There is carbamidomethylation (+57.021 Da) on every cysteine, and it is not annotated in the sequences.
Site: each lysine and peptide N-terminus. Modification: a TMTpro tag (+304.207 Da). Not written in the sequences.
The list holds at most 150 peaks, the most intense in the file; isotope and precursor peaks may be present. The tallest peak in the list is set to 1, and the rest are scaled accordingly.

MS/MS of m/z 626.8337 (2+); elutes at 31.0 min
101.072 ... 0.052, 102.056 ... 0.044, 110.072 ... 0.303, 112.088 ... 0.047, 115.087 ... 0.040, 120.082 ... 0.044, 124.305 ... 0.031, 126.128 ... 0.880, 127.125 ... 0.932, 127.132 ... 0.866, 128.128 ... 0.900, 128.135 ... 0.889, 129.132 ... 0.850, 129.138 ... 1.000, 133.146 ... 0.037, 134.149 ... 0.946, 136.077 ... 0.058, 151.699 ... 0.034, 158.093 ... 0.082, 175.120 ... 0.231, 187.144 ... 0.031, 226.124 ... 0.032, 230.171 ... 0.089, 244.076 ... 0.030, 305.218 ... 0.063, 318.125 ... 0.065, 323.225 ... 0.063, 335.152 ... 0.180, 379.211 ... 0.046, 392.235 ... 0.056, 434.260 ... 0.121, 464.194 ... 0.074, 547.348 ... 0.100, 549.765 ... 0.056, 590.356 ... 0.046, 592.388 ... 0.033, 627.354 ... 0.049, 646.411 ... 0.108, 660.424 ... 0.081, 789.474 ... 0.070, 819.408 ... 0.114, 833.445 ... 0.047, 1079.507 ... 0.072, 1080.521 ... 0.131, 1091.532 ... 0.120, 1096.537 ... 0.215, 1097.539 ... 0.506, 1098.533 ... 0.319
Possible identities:
- ELLEECR [firm, 99%]
Modified residues: only the fixed ones; Elemental formula: C46[13C]7H90N12[15N]2O18S; Theoretical neutral mass: 1251.6454 Da; Precursor mass error: +6.0 ppm; Backbone bonds with an ion: 6 of 6; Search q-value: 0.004; Observed mass: 1251.653 Da; Order not fixed by the main ion series: none
Interpreted peaks:
129.138,reporter ion
134.149,reporter ion
127.125,reporter ion
128.128,reporter ion
128.135,reporter ion
126.128,reporter ion
127.132,reporter ion
129.132,reporter ion
175.120,y1
335.152,y2
434.260,b1
819.408,y6
547.348,b2
158.093,y1-NH3
660.424,b3
464.194,y3
789.474,b4
318.125,y2-NH3
305.218,tag ion
112.088,Imm-R-NH3
102.056,Imm-E
133.146,reporter ion

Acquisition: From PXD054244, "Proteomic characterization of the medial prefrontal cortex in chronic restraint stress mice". The sample was prepared from Mus musculus. Recorded for this sample: material: medial prefrontal cortex. Peptides were produced with trypsin as the protease. Acquisition instrument: Orbitrap Fusion Lumos.